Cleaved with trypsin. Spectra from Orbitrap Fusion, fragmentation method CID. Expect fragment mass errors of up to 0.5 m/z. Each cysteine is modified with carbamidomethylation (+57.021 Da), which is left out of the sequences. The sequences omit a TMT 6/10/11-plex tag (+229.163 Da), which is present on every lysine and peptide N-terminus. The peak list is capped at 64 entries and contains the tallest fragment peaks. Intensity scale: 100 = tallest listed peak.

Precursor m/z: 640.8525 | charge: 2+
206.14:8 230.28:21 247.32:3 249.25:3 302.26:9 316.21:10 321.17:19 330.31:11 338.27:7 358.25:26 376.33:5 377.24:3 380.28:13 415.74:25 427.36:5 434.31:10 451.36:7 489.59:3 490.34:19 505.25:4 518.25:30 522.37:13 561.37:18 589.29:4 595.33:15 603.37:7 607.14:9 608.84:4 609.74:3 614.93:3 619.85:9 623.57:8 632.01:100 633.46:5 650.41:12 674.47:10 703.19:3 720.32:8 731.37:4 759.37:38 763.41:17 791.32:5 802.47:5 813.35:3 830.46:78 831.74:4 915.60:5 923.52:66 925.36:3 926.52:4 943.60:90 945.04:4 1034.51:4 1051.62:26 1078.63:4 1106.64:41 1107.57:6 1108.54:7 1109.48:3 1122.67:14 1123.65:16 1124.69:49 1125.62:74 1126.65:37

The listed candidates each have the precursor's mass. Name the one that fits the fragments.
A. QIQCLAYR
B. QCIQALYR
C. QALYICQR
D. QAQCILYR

QCIQALYR, choice B.

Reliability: high, 99%
Explained peaks:
338.27	y2
451.36	y3
522.37	y4
650.41	y5
763.41	y6
923.52	y7
358.25	b1
518.25	b2
759.37	b4
830.46	b5
943.60	b6
1106.64	b7
321.17	y2-NH3
434.31	y3-NH3
505.25	y4-NH3
633.46	y5-NH3
813.35	b5-NH3
926.52	b6-NH3
330.31	a1
490.34	a2
603.37	a3
802.47	a5
915.60	a6
1078.63	a7
632.01	p-H2O²⁺
1107.57	b7 iso1